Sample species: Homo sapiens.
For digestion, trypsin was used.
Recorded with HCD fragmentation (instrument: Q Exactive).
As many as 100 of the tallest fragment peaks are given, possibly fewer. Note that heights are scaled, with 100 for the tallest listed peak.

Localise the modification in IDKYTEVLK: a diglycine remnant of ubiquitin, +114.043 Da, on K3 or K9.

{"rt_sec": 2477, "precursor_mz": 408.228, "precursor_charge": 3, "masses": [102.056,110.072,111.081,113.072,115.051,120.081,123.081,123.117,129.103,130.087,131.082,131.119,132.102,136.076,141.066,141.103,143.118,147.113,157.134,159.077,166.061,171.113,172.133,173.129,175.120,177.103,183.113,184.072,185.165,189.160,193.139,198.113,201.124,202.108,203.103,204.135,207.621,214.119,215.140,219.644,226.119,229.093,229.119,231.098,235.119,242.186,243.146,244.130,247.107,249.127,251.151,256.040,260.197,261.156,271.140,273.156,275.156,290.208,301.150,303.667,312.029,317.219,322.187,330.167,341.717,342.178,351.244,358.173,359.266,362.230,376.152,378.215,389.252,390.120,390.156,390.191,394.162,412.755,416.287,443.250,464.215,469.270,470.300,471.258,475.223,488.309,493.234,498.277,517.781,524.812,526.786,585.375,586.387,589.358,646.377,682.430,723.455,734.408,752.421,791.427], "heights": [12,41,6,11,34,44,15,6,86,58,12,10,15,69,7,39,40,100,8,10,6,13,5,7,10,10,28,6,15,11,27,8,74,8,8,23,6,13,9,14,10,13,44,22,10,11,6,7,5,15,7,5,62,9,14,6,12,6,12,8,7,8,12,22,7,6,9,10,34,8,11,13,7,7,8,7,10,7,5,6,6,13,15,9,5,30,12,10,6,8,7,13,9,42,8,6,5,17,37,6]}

y1 at 147.113, y2 at 260.197 and y5 at 589.358: consistent with K3, not with K9. The modification is assigned to K3: IDK(gg)YTEVLK.

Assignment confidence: 0.99
Annotated peaks: 102.06 [imm. E]; 129.10 [y1-H2O]; 130.09 [y1-NH3]; 136.08 [imm. Y]; 147.11 [y1]; 201.12 [a2]; 229.12 [b2]; 242.19 [y2-H2O]; 260.20 [y2]; 330.17 [int. TEV]; 359.27 [y3]; 376.15 [int. YTE-H2O]; 394.16 [int. YTE]; 443.25 [int. TEVL]; 470.30 [y4-H2O]; 471.26 [b3]; 488.31 [y4]; 493.23 [int. YTEV]; 589.36 [y5]; 734.41 [y6-H2O]; 752.42 [y6]